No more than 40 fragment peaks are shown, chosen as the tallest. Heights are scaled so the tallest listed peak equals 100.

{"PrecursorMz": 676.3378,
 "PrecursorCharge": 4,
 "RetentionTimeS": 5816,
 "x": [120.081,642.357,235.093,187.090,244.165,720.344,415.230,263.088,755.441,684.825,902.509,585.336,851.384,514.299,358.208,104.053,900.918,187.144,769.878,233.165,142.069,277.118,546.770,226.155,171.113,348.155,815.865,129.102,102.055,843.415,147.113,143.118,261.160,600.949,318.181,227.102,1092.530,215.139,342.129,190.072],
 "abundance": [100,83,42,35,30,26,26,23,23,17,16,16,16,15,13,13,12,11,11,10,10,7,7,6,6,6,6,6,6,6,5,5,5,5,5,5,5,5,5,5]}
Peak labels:
102.06  immonium E
104.05  immonium M
120.08  immonium F
129.10  y1-H2O
143.12  internal GI-CO
147.11  y1
171.11  internal GI
187.14  internal TL-CO
215.14  internal TL
226.16  y2-H2O
227.10  internal PE
233.17  internal FL-CO
235.09  a2
244.17  y2
261.16  internal FL
263.09  b2
277.12  internal FE
318.18  internal AVF
342.13  b3-H2O
348.16  internal FEA
358.21  y3
415.23  y4
514.30  y5
585.34  y6
642.36  y7
755.44  y8
815.87  b14++
851.38  b15++
900.92  b16++
902.51  y9
Leading candidate: MMPEDGIHTLTQFEAVFLGAVGNPK
Confidence in the match: very high
Modified residues: none | Chemical formula: C121H188N30O36S2 | Mass error: -0.9 ppm | Intensity explained: 81% | Bond coverage: 12 of 24 | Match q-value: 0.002 | Protein match: Probable tartrate dehydrogenase/decarboxylase (ycsA, P42958) | Protein positions: 58-82 | Measured neutral mass: 2701.322 Da

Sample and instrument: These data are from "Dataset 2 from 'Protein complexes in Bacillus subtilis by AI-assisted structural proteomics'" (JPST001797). The specimen is from Bacillus subtilis subsp. subtilis str. 168. Conditions of this sample: strain: 168; material: cell debris (insoluble fraction); treatment: in-cell crosslinking with DSSO; fraction: SCX 2, SEC 6. For digestion, trypsin was used. Instrument | Q Exactive HF.